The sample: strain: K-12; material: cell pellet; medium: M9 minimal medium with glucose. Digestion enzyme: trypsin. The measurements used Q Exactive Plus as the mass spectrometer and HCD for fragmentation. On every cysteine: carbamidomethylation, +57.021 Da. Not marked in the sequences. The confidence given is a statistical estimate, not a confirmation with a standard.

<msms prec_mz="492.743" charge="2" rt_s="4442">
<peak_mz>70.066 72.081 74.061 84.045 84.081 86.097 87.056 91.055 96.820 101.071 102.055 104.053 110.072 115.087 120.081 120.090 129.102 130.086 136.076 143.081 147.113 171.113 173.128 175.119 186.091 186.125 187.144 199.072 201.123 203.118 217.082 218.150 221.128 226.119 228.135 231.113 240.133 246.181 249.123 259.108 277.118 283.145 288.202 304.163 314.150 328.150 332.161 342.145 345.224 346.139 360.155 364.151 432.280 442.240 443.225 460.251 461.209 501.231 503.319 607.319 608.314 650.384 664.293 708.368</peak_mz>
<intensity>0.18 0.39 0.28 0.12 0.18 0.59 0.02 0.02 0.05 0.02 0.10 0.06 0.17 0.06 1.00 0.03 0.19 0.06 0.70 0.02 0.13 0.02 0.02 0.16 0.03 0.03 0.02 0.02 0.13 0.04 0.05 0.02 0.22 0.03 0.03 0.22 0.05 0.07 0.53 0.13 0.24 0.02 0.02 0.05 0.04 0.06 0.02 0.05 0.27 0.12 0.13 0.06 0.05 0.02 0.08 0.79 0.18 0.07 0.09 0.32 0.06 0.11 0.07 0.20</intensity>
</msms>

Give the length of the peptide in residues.
Its length is 8 residues.

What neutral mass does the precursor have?
Computed: 983.471 Da. Method: (m/z − 1.00728) × 2.

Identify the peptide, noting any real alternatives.
EFTFN[+0.9840]GIR (prob. 0.99)

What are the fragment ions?
y1 +R (175.119) | y2 +I (288.202) | y3 +G (345.224) | y4 +N[+0.9840] (460.251) | y5 +F (607.319) | y5^2+ (304.163) | y6 +T (708.368) | b2 +EF (277.118) | y4-H2O (442.240) | y4-NH3 (443.225) | b2-H2O (259.108) | b3-H2O (360.155) | a1 (102.055) | a2 (249.123) | GI internal (171.113) | TFN[+0.9840]-H2O internal (346.139) | TFN[+0.9840] internal (364.151) | immonium T (74.061) | immonium E-H2O (84.045) | immonium L/I (86.097) | immonium F (120.081)

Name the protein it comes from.
D-alanyl-D-alanine carboxypeptidase DacA (dacA, P0AEB4), residues 216 to 223.

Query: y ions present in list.
y1, y2, y3, y4, y5 and y6.